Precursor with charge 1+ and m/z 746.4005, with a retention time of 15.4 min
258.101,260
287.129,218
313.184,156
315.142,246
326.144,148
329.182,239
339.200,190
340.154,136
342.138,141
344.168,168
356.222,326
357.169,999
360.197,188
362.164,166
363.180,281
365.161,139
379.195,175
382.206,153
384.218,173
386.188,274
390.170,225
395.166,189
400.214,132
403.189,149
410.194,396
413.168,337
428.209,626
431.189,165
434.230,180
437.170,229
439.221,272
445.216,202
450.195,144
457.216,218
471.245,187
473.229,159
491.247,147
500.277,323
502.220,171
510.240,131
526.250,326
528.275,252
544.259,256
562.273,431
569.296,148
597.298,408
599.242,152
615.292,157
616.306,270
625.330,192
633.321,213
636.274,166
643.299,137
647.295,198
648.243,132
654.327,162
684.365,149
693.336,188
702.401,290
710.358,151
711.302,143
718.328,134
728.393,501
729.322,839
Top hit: LAAGASGSL
Probability: 95%
Chemical formula: C31H55N9O12
Precursor error: -5.1 ppm
Intensity explained: 28%
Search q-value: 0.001
Source protein: Symplekin (SYMPK, Q92797)
Order taken from the database: none
Annotated peaks: AGAS internal at 287.129; b4 at 313.184; a5 at 356.222; y4 at 363.180; b5 at 384.218; y5 at 434.230; b6 at 471.245; y6-H2O at 473.229; y6 at 491.247; a7 at 500.277; b7 at 528.275; y7-H2O at 544.259; y7 at 562.273; b8-H2O at 597.298; b8 at 615.292; y8 at 633.321; precursor-H2O at 728.393

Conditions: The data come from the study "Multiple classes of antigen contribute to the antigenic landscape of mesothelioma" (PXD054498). Sample source (organism): Homo sapiens. Experimental condition: material: pleural effusion cells; clinical group: epithelioid malignant pleural mesothelioma; extract: HLA class I peptides (W6/32 immunoprecipitation). No protease was used to prepare these peptides. Run on Bruker Daltonics timsTOF series.